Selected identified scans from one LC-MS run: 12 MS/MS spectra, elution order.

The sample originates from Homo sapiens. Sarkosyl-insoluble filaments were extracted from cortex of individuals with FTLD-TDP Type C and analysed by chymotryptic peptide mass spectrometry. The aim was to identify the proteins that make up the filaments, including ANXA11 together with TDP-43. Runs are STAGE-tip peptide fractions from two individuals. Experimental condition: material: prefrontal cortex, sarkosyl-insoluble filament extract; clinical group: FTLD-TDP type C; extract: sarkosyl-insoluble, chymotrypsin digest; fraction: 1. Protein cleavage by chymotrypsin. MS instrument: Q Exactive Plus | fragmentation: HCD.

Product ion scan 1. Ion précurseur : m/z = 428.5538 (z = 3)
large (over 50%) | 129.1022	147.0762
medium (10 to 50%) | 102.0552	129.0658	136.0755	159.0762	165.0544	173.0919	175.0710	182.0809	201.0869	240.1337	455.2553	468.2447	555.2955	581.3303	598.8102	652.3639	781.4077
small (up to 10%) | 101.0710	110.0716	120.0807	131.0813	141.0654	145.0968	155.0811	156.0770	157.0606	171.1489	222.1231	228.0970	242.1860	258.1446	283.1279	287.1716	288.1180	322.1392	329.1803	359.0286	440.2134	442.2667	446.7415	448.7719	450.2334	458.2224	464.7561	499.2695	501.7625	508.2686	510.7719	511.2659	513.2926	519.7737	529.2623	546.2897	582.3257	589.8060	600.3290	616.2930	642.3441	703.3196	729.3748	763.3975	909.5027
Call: SSAEKEAIKGTY
Reliability: 0.99
Labelled peaks: 102.0552 (imm E); 131.0813 (int SA-CO); 136.0755 (imm Y); 141.0654 (int SA-H2O); 147.0762 (a2); 157.0606 (b2-H2O); 159.0762 (int SA); 173.0919 (int AE-CO); 175.0710 (b2); 182.0809 (y1); 201.0869 (int AE); 228.0970 (b3-H2O); 240.1337 (int EK-H2O); 242.1860 (int IK); 258.1446 (int EK); 283.1279 (y2); 287.1716 (int KGT); 288.1180 (int SAE); 322.1392 (y3-H2O); 329.1803 (int AEK); 442.2667 (int KEAI); 446.7415 (y8-NH3++); 450.2334 (y4-H2O); 455.2553 (y8++); 458.2224 (int AEKE); 468.2447 (y4); 510.7719 (y9-H2O++); 511.2659 (y9-NH3++); 519.7737 (y9++); 546.2897 (y10-H2O++); 555.2955 (y10++); 581.3303 (y5); 589.8060 (y11-H2O++); 598.8102 (y11++); 652.3639 (y6); 703.3196 (b7); 763.3975 (y7-H2O); 781.4077 (y7); 909.5027 (y8)

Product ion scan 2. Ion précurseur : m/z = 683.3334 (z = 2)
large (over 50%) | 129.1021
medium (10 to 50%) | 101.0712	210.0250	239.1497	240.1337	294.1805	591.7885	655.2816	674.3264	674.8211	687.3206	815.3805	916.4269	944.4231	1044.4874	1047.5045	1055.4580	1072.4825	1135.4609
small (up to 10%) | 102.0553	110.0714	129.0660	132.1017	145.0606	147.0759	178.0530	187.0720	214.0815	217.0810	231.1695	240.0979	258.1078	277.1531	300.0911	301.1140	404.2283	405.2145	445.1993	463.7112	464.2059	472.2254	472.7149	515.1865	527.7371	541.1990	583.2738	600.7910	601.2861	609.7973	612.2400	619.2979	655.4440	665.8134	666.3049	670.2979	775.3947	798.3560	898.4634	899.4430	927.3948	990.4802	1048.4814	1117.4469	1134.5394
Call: QC(cam)RIEQEQKF
Reliability: 0.99
Labelled peaks: 101.0712 (a1); 102.0553 (imm E); 240.0979 (int EQ-H2O); 258.1078 (int EQ); 277.1531 (y2-NH3); 294.1805 (y2); 404.2283 (y3-H2O); 405.2145 (y3-NH3); 445.1993 (b3); 463.7112 (b7-H2O++); 464.2059 (b7-NH3++); 472.7149 (b7++); 527.7371 (b8-H2O++); 591.7885 (b9-H2O++); 600.7910 (b9++); 619.2979 (y9++); 670.2979 (b5-NH3); 674.3264 (precursor-H2O++); 674.8211 (precursor-NH3++); 687.3206 (b5); 798.3560 (b6-NH3); 815.3805 (b6); 916.4269 (a7); 927.3948 (b7-NH3); 944.4231 (b7); 1044.4874 (a8); 1055.4580 (b8-NH3); 1072.4825 (b8)

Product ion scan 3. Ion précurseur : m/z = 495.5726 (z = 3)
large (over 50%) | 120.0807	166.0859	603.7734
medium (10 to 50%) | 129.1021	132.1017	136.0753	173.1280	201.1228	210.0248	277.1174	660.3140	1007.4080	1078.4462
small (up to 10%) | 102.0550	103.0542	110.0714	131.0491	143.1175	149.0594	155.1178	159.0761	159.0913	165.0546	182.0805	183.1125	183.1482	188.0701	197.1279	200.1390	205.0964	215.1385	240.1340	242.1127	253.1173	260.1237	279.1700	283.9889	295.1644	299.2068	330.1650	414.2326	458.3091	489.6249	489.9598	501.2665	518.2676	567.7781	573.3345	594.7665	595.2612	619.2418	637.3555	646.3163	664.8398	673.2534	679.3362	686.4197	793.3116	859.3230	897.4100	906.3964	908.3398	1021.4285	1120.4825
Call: KAVDSSSMREDLF
Reliability: 0.99
Labelled peaks: 102.0550 (imm E); 120.0807 (imm F); 166.0859 (y1); 183.1125 (b2-NH3); 200.1390 (b2); 279.1700 (y2); 299.2068 (b3); 414.2326 (b4); 501.2665 (b5); 594.7665 (b11-H2O++); 595.2612 (b11-NH3++); 603.7734 (b11++); 660.3140 (b12++); 679.3362 (y5); 897.4100 (y7)

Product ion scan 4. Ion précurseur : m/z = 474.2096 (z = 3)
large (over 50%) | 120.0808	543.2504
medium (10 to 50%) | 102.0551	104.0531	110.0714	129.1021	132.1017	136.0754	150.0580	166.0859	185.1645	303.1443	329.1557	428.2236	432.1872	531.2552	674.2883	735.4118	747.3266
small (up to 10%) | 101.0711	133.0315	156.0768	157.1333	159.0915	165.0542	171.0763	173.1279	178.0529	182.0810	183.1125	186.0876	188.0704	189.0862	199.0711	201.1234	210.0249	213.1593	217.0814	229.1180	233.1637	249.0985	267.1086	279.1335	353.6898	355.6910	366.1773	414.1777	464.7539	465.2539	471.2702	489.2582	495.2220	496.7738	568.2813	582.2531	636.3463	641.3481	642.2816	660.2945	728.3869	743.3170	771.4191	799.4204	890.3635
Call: RGDVDMSEVEHF
Reliability: 0.99
Labelled peaks: 102.0551 (imm E); 104.0531 (imm M); 110.0714 (imm H); 120.0808 (imm F); 156.0768 (b3-H2O++); 166.0859 (y1); 189.0862 (int SE-CO); 199.0711 (int SE-H2O); 201.1234 (int EV-CO); 217.0814 (int SE); 229.1180 (int EV); 249.0985 (int EH-H2O); 267.1086 (int EH); 303.1443 (y2); 329.1557 (b3); 366.1773 (int VEH); 414.1777 (y3-H2O); 428.2236 (b4); 432.1872 (y3); 495.2220 (b9++); 531.2552 (y4); 543.2504 (b5); 642.2816 (y5-H2O); 660.2945 (y5); 674.2883 (b6); 743.3170 (b7-H2O); 747.3266 (y6); 890.3635 (b8)

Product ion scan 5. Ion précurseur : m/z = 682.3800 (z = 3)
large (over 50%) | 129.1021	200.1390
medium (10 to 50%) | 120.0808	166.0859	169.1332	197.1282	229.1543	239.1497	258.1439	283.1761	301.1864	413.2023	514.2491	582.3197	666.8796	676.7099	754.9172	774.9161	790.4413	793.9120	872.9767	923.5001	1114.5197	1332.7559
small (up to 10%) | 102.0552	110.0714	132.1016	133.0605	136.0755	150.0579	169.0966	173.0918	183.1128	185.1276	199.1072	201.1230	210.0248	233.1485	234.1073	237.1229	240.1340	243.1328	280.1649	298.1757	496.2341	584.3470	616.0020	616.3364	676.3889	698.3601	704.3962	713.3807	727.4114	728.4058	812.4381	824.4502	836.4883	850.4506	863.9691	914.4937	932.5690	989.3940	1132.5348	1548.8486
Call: AKTPVTDPATGAVKEKITAF
Reliability: 0.90
Labelled peaks: 102.0552 (imm E); 120.0808 (imm F); 166.0859 (y1); 169.0966 (int PA); 169.1332 (int PV-CO); 173.0918 (int AT); 183.1128 (b2-NH3); 197.1282 (int PV); 199.1072 (int TP); 200.1390 (b2); 201.1230 (int VT); 237.1229 (y2); 240.1340 (int KE-H2O); 258.1439 (int KE); 280.1649 (int TPV-H2O); 283.1761 (b3-H2O); 298.1757 (int TPV); 301.1864 (b3); 413.2023 (int PVTD); 582.3197 (y17+++); 616.0020 (y18+++); 616.3364 (y18+++ isotope); 666.8796 (y13++); 676.7099 (precursor-NH3+++); 713.3807 (b7); 774.9161 (y15++); 824.4502 (y16++); 836.4883 (y7); 863.9691 (y17-H2O++); 872.9767 (y17++); 914.4937 (y18-H2O++); 923.5001 (y18++); 1332.7559 (y13)

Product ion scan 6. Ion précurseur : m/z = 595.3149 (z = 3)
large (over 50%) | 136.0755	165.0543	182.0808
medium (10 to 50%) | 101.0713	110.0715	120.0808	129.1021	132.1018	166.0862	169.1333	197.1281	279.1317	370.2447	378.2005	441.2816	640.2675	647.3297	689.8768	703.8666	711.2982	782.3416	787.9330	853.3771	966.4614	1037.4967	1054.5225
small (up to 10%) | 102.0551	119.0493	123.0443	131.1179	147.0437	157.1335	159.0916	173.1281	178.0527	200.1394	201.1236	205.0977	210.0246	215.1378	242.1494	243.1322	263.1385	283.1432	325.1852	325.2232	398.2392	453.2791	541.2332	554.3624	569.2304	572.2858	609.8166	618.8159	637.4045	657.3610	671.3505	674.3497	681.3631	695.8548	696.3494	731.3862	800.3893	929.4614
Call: STQDHAAAAIAKAGIPVY
Reliability: 0.99
Labelled peaks: 101.0713 (imm Q); 110.0715 (imm H); 136.0755 (imm Y); 169.1333 (int PV-CO); 182.0808 (y1); 197.1281 (int PV); 200.1394 (int AK); 242.1494 (int AGI); 263.1385 (y2-H2O); 370.2447 (int KAGI); 378.2005 (y3); 541.2332 (a5); 569.2304 (b5); 609.8166 (b13-H2O++); 618.8159 (b13++); 640.2675 (b6); 647.3297 (b14++); 703.8666 (b15++); 711.2982 (b7); 782.3416 (b8); 853.3771 (b9); 966.4614 (b10); 1037.4967 (b11)

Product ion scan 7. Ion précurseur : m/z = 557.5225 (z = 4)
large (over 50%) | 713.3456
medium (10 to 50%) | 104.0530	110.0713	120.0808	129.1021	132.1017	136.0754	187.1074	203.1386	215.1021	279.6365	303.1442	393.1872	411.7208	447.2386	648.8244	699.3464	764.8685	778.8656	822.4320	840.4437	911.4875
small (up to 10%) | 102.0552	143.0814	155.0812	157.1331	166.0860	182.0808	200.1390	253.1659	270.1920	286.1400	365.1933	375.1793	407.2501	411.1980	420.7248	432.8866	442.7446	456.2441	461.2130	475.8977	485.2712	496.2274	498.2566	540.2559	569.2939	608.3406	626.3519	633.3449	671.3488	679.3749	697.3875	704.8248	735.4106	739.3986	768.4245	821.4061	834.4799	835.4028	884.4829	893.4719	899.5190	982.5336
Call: LRHPEARSSFDEMLPGTHF
Reliability: 0.99
Labelled peaks: 102.0552 (imm E); 104.0530 (imm M); 110.0713 (imm H); 120.0808 (imm F); 155.0812 (int PG); 166.0860 (y1); 253.1659 (b2-NH3); 270.1920 (b2); 279.6365 (y5++); 303.1442 (y2); 393.1872 (int PGTH); 407.2501 (b3); 432.8866 (b11+++); 461.2130 (y4); 475.8977 (b12+++); 540.2559 (y5-H2O); 633.3449 (b5); 648.8244 (b11++); 671.3488 (y6); 704.8248 (b12-NH3++); 713.3456 (b12++); 778.8656 (b13++); 835.4028 (b14++)
Likely interfering peptide: DVAKPDLTAAL [z=2] - 132.1017 (y1); 203.1386 (y2); 215.1021 (b2); 286.1400 (b3); 739.3986 (b7); 840.4437 (b8); 899.5190 (y9)

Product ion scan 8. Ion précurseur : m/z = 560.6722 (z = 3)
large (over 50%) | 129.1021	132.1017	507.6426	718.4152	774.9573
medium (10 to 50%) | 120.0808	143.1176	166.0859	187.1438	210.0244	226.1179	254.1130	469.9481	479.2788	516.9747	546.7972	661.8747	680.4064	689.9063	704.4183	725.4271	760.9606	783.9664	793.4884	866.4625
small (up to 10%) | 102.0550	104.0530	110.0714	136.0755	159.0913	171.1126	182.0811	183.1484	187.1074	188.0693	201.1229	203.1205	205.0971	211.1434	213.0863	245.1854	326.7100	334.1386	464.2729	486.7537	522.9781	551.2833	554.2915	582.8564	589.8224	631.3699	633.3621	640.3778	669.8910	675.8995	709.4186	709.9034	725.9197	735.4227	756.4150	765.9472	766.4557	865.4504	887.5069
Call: LPIREALKDKDVGIL
Reliability: 0.99
Labelled peaks: 102.0550 (imm E); 132.1017 (y1); 183.1484 (a2); 211.1434 (b2); 245.1854 (y2); 522.9781 (y14+++); 582.8564 (b10++); 631.3699 (b11-H2O++); 669.8910 (y12-H2O++); 680.4064 (b6); 689.9063 (b12++); 709.9034 (b13-NH3++); 718.4152 (b13++); 765.9472 (b14-H2O++); 766.4557 (b14-H2O++ isotope); 774.9573 (b14++); 783.9664 (y14++); 793.4884 (b7)

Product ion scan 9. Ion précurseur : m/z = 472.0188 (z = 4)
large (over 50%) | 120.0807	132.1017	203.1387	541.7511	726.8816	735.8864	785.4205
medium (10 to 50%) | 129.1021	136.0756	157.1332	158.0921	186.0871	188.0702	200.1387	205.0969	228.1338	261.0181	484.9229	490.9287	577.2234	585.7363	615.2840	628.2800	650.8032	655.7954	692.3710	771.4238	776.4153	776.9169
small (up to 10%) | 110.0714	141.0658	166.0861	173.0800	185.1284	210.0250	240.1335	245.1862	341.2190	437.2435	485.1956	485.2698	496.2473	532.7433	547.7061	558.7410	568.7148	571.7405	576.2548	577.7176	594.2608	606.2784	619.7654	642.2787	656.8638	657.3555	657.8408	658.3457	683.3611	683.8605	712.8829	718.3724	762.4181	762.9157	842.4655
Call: KEVGRKPPTFGDASVIAL
Reliability: 0.90
Labelled peaks: 120.0807 (imm F); 132.1017 (y1); 185.1284 (y2-H2O); 203.1387 (y2); 205.0969 (int FG); 240.1335 (b2-H2O); 490.9287 (b14+++); 683.3611 (b13-H2O++); 683.8605 (b13-NH3++); 692.3710 (b13++); 726.8816 (b14-H2O++); 735.8864 (b14++); 776.4153 (b15-H2O++); 776.9169 (b15-H2O++ isotope); 785.4205 (b15++)

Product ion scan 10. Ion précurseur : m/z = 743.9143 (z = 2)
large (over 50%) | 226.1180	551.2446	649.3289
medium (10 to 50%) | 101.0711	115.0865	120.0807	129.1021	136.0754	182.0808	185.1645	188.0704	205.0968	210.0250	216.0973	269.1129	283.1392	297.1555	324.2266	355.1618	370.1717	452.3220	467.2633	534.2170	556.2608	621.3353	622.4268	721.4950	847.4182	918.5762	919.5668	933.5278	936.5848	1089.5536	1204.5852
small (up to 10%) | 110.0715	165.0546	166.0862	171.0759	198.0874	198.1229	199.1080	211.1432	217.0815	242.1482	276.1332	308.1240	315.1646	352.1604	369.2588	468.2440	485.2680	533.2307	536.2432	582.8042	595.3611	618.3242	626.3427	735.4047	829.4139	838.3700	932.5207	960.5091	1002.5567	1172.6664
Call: QSVGLKPIIPQGSY
Reliability: 0.90
Labelled peaks: 101.0711 (a1); 136.0754 (imm Y); 182.0808 (y1); 198.0874 (b2-H2O); 198.1229 (int PQ-CO); 211.1432 (int PI); 216.0973 (b2); 226.1180 (int PQ); 269.1129 (y2); 283.1392 (int PQG); 297.1555 (b3-H2O); 308.1240 (y3-H2O); 315.1646 (b3); 324.2266 (int PII); 355.1618 (b4-NH3); 370.1717 (int PQGS); 452.3220 (int LKPI); 467.2633 (b5-H2O); 468.2440 (b5-NH3); 485.2680 (b5); 533.2307 (y5-H2O); 534.2170 (y5-NH3); 551.2446 (y5); 595.3611 (b6-H2O); 735.4047 (precursor-NH3++); 918.5762 (b9-H2O); 919.5668 (b9-NH3); 936.5848 (b9); 1002.5567 (y9); 1172.6664 (y11)

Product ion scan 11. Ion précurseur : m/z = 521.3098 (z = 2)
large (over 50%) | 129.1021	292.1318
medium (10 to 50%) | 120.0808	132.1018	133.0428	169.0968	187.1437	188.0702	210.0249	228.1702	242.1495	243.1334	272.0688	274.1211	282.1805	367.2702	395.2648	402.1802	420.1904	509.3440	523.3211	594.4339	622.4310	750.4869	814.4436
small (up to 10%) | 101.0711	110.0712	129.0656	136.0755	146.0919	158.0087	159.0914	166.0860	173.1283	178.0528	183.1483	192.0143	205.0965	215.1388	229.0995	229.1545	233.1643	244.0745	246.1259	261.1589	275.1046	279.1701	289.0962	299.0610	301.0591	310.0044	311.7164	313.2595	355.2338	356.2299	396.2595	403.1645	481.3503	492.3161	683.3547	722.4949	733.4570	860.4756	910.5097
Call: KVPALIQC(cam)L
Reliability: 0.99
Labelled peaks: 101.0711 (imm Q); 132.1018 (y1); 133.0428 (imm C(cam)); 228.1702 (b2); 274.1211 (y2-H2O); 282.1805 (int PAL); 292.1318 (y2); 311.7164 (b6++); 355.2338 (int LIQ); 395.2648 (int PALI); 396.2595 (b4); 402.1802 (y3-H2O); 403.1645 (y3-NH3); 420.1904 (y3); 481.3503 (a5); 492.3161 (b5-NH3); 509.3440 (b5); 523.3211 (int PALIQ); 594.4339 (a6); 622.4310 (b6); 683.3547 (int PALIQC(cam)); 722.4949 (a7); 733.4570 (b7-NH3); 750.4869 (b7); 814.4436 (y7); 910.5097 (b8)

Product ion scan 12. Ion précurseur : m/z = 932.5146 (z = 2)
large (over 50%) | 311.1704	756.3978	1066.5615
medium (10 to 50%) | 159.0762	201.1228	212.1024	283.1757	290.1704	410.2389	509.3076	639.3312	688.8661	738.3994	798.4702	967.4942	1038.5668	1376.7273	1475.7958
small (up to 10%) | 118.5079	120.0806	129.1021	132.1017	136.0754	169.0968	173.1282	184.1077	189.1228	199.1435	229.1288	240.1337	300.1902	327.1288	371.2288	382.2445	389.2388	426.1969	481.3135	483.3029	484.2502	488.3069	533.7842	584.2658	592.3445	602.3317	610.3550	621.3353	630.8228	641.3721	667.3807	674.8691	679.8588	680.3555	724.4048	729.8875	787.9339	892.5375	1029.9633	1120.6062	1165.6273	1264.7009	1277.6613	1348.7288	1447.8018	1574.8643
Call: GRVAVSADPNVPNVVVTGL
Reliability: 0.99
Labelled peaks: 132.1017 (y1); 159.0762 (int SA); 173.1282 (int VT-CO); 184.1077 (int PN-CO); 189.1228 (y2); 199.1435 (int VV); 201.1228 (int VT); 212.1024 (int PN); 290.1704 (y3); 300.1902 (int VVT); 311.1704 (int PNV); 327.1288 (int DPN); 371.2288 (y4-H2O); 389.2388 (y4); 410.2389 (int VPNV); 426.1969 (int DPNV); 483.3029 (b5); 484.2502 (b10++); 488.3069 (y5); 509.3076 (int PNVVV); 533.7842 (b11++); 610.3550 (int PNVVVT); 621.3353 (int PNVPNV); 630.8228 (b13-NH3++); 639.3312 (b13++); 641.3721 (b7); 679.8588 (b14-H2O++); 680.3555 (b14-NH3++); 688.8661 (b14++); 729.8875 (b15-NH3++); 738.3994 (b15++); 756.3978 (b8); 787.9339 (b16++); 798.4702 (y8); 967.4942 (b10); 1038.5668 (a11); 1066.5615 (b11); 1277.6613 (b13); 1348.7288 (a14); 1376.7273 (b14); 1447.8018 (a15); 1475.7958 (b15); 1574.8643 (b16)